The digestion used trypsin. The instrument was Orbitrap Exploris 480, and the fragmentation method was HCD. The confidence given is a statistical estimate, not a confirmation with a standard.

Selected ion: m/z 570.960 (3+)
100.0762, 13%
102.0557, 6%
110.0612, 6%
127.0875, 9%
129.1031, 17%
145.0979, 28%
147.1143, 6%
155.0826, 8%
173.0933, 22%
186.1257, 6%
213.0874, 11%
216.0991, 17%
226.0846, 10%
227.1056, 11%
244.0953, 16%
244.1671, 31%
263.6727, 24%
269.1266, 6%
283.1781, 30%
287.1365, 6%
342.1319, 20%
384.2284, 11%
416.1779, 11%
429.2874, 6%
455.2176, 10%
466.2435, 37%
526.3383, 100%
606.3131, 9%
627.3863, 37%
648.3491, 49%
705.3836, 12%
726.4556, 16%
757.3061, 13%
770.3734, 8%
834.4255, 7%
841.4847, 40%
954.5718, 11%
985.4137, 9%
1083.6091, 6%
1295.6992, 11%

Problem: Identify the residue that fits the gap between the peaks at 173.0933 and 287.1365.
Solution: The gap equals 114.0432 and corresponds to asparagine (N), which has a residue mass of 114.0429.

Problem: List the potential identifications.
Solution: ATNEPDEIDVTPGKPK
How sure: 99%

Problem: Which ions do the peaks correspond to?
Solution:
102.0557,imm. E
129.1031,y1-H2O
145.0979,a2
147.1143,y1
155.0826,b2-H2O
173.0933,b2
186.1257,GK internal
213.0874,PD internal
216.0991,TN internal
226.0846,NE-H2O internal
227.1056,EP internal
244.0953,NE internal
244.1671,y2
263.6727,y5²⁺
269.1266,b3-H2O
283.1781,PGK internal
287.1365,b3
342.1319,EPD internal
384.2284,TPGK internal
416.1779,b4
429.2874,y4
455.2176,PDEI internal
526.3383,y5
627.3863,y6
648.3491,y12²⁺
726.4556,y7
757.3061,b7
841.4847,y8
954.5718,y9
985.4137,b9
1083.6091,y10
1295.6992,y12

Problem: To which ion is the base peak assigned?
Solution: mz=526.3383; ion=y5; description=the last 5 residues (PGKPK), charge 1+